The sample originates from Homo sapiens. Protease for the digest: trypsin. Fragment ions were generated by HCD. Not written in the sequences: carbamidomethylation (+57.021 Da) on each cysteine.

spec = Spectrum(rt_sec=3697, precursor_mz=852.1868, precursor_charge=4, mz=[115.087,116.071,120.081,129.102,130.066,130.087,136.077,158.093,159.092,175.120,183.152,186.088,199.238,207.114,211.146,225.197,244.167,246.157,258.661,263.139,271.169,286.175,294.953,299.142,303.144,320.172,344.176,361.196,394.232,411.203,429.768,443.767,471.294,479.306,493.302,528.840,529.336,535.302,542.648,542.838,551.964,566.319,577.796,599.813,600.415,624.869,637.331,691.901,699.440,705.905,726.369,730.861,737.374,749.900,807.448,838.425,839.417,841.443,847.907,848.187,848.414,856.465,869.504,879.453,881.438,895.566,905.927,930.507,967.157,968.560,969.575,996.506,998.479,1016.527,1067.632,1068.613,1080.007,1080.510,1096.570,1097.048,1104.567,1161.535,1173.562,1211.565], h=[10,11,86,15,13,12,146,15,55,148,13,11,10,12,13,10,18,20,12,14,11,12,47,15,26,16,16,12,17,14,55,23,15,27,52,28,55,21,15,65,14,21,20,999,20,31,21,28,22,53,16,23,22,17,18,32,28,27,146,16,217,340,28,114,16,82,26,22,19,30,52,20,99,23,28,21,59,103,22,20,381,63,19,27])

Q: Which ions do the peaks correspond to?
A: y_9++ = 599.813 | b_18++ = 1104.567 | b_14++ = 856.465 | y_13++ 13C = 848.414 | y_1 = 175.120 | immonium Y = 136.077 | y_13++ = 847.907 | y_7 = 879.453 | y_17++ 13C = 1080.510 | y_16++ = 998.479 | immonium F = 120.081 | b_9++ = 542.838 | y_18++ = 1161.535 | y_17++ = 1080.007 | immonium W = 159.092 | b_11++ = 705.905 | b_8++ = 493.302 | b_9-NH3 = 1067.632 | b_7-NH3 = 869.504 | y_11++ = 730.861 | b_7++ = 443.767 | y_5 = 737.374 | b_6++ = 394.232 | y_2-NH3 = 344.176 | int(YR) = 320.172 | y_1-NH3 = 158.093 | int(VY) = 263.139 | int(PL-CO) = 183.152 | int(PL) = 211.146 | y_2 = 361.196

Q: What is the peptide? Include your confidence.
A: YTRRPLVVVYYSVDFSFDYRAATQFWR
Probability correct: 99%